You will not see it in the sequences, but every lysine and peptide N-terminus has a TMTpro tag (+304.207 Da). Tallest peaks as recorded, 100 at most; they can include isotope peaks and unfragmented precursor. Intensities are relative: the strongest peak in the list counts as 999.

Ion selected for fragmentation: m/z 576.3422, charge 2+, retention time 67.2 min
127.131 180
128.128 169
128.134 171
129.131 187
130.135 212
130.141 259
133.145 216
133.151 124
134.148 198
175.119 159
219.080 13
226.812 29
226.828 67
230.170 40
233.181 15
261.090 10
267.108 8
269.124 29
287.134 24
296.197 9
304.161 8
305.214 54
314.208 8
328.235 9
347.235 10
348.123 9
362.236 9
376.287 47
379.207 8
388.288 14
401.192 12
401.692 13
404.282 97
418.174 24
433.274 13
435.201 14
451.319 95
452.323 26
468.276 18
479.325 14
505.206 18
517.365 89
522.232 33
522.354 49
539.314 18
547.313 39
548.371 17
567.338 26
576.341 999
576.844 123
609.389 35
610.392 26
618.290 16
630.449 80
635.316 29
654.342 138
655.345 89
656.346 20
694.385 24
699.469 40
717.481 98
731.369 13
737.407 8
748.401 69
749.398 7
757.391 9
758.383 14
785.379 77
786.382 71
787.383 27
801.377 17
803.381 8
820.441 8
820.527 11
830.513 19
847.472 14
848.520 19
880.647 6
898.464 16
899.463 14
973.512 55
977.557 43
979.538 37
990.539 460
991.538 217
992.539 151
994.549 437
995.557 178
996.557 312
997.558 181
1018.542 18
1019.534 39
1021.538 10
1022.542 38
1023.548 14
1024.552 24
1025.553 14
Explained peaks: y1+ +R (175.119), y2+ +E (304.161), y3+ +M (435.201), y4+ +S (522.232), y5+ +L (635.316), y6+ +L (748.401), b1+ +V (404.282), b2+ +L (517.365), b3+ +L (630.449), b4+ +S (717.481), b5+ +M (848.520), b6+ +E (977.557), y2-NH3+ (287.134), y3-NH3+ (418.174), y4-NH3+ (505.206), y5-NH3+ (618.290), y6-NH3+ (731.369), b4-H2O+ (699.469), b5-H2O+ (830.513), a1+ (376.287), a5+ (820.527), parent-H2O++ (567.338), parent++ (576.341), LLS-H2O internal (296.197), LLS internal (314.208), SME internal (348.123), tag ion (305.214), reporter ion (127.131), reporter ion (128.128), reporter ion (128.134), reporter ion (129.131), reporter ion (130.135), reporter ion (130.141), reporter ion (133.145), reporter ion (133.151), reporter ion (134.148), parent++ isotope (576.844), y6+ isotope (749.398)
ID: VLLSMER (prob. 99%)
Modifications: only the fixed ones; Elemental formula: C44[13C]7H91N11[15N]2O14S; Calculated mass: 1150.6705 Da; Share of listed intensity explained: 54%; Bonds covered: 6 of 6; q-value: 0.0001; Source protein: DNA polymerase I (polA, Q6MPP6); Location: 479-485; Species: Bdellovibrio bacteriovorus; Measured neutral mass: 1150.670 Da
Likely co-fragmented peptide: YADMLAM(ox)SAK (3+, m/z 575.65): y1+ (451.319), y2+ (522.354), b2+ (539.314), y3+ (609.389), b3+ (654.342), b4+ (785.379), b5+ (898.464)

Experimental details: The specimen is from Bdellovibrio bacteriovorus HD100. Experimental condition: strain: HD100 and K-12 MG1655; material: cell pellet; genotype: wild type; medium: Ca/HEPES buffer. Proteins were proteolysed with trypsin. These spectra were measured on Orbitrap Fusion Lumos.